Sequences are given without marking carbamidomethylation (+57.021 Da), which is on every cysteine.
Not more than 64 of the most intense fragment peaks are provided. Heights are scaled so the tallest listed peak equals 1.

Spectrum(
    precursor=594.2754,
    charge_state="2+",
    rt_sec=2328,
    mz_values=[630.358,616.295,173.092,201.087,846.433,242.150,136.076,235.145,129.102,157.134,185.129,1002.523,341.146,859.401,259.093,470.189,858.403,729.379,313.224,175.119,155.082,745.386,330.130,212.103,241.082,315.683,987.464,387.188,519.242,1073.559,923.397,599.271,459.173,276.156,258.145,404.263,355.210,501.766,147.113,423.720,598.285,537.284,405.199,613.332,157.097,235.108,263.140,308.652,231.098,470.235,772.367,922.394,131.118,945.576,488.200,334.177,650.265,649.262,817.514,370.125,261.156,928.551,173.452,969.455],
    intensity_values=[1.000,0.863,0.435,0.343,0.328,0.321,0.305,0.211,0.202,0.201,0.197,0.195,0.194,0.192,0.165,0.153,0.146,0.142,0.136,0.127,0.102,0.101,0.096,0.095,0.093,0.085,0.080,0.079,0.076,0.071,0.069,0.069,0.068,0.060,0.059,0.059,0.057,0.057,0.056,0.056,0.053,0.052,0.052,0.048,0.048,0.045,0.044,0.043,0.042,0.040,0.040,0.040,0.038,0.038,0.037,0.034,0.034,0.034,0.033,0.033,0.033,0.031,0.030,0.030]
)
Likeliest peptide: AEEEIPNEEK, 99%
Precursor mass error: +0.7 ppm | Share of listed intensity explained: 38% | Backbone bonds with an ion: 8 of 9 | Source protein: Uncharacterized protein (HMPREF0397_0245, D5RAL0) | Protein positions: 222-231
Peaks accounted for: 147.113: y1, 276.156: y2, 405.199: y3, 519.242: y4, 616.295: y5, 308.652: y5^2, 729.379: y6, 987.464: y8, 201.087: b2, 330.130: b3, 459.173: b4, 129.102: y1-H2O, 258.145: y2-H2O, 387.188: y3-H2O, 598.285: y5-H2O, 599.271: y5-NH3, 969.455: y8-H2O, 173.092: a2, 341.146: internal PNE, 470.189: internal PNEE

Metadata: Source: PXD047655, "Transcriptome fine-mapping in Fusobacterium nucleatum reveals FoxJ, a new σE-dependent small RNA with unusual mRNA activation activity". Derived from Fusobacterium nucleatum subsp. nucleatum ATCC 23726. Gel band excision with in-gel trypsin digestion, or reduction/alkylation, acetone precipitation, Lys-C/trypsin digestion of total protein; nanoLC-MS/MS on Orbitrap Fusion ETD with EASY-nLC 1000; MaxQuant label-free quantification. Sample conditions: strain: ATCC 23726; material: cells; genome: NZ_CP028109.1. The protease here was trypsin. The instrument was Orbitrap Fusion, and the fragmentation method was HCD.